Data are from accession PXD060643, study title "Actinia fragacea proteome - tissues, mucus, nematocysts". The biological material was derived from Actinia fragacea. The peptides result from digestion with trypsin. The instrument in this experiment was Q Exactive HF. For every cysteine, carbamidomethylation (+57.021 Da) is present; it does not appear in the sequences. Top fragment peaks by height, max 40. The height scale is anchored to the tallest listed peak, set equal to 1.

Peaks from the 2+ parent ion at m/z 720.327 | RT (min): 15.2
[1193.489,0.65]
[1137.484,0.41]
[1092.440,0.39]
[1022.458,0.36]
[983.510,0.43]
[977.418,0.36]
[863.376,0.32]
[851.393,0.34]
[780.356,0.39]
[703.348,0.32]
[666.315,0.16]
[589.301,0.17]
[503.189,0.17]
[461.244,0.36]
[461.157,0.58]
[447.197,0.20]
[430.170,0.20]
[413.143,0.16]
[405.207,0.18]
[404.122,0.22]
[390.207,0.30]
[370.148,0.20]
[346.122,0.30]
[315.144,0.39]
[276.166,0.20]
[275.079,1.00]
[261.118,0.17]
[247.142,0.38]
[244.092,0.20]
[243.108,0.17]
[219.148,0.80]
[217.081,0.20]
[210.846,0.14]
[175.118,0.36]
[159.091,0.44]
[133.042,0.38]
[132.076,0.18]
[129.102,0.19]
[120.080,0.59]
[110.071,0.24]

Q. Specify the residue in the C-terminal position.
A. It is arginine (R).

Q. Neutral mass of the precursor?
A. 1438.639 Da, i.e. (m/z − 1.00728) × 2.

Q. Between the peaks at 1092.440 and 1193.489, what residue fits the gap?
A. The two peaks differ by 101.049; this matches threonine (T), residue mass 101.048.

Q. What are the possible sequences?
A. {"VFTDNCNQASQR": "90%"}

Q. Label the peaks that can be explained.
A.
275.079 → int(NC)
219.148 → a2
1193.489 → y10
120.080 → imm F
1092.440 → y9
247.142 → b2
133.042 → imm C(cam)
175.118 → y1
461.244 → y4
977.418 → y8
703.348 → y6
863.376 → y7
390.207 → y3
217.081 → int(TD)
589.301 → y5
243.108 → int(NQ)

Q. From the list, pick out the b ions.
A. b2.